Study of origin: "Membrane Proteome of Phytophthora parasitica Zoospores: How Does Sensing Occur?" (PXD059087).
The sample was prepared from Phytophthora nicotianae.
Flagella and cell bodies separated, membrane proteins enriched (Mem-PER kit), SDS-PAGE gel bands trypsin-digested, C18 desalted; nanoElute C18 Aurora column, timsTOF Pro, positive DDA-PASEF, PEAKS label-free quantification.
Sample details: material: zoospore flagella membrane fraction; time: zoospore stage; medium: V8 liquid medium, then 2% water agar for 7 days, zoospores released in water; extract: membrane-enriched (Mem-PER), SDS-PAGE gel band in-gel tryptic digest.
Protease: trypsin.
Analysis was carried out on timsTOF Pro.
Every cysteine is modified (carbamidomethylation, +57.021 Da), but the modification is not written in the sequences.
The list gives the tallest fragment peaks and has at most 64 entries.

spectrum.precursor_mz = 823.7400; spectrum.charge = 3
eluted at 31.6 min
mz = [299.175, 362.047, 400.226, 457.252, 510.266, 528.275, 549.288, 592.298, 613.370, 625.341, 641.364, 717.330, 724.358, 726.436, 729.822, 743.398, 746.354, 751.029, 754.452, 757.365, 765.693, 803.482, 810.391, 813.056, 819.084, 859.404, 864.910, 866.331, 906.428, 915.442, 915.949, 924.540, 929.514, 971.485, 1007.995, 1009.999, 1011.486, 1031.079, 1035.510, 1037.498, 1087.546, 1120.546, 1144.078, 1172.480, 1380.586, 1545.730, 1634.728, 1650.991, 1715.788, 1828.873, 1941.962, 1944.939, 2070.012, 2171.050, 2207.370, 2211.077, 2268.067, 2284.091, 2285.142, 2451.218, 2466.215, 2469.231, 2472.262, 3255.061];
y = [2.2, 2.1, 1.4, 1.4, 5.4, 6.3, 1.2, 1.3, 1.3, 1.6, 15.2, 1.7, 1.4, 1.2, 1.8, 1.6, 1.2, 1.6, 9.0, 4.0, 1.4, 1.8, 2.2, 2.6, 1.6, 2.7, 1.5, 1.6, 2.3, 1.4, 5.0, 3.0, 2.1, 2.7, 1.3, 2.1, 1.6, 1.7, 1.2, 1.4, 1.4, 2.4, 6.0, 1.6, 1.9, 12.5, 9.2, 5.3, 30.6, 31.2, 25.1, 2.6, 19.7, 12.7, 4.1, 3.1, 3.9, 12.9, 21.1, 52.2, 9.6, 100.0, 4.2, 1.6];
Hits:
1) ALNTQLIAVSCDSPESHLAWTR (prob. 90%)
Mods: only the fixed ones
Theoretical neutral mass: 2468.2118 Da
Error: -5.5 ppm
Explained intensity: 62%
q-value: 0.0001
Neutral mass: 2468.198 Da
Residues the ladder does not order: A1-L2, A8-V9, C11-D12, S13-R22
Marked peaks: 2469.23 [precursor+] | 1828.87 [y16+] | 1715.79 [y15+] | 1941.96 [y17+] | 2285.14 [y20+] | 2070.01 [y18+] | 641.36 [b6+] | 2171.05 [y19+] | 754.45 [b7+] | 528.28 [b5+] | 510.27 [b5-H2O+] | 2268.07 [y20-NH3+] | 924.54 [b9+] | 971.49 [y17++] | 906.43 [y16-NH3++] | 299.18 [b3+] | 729.82 [y12++] | 724.36 [y19+++] | 400.23 [b4+] | 592.30 [y10++] | 613.37 [a6+] | 1035.51 [y18++]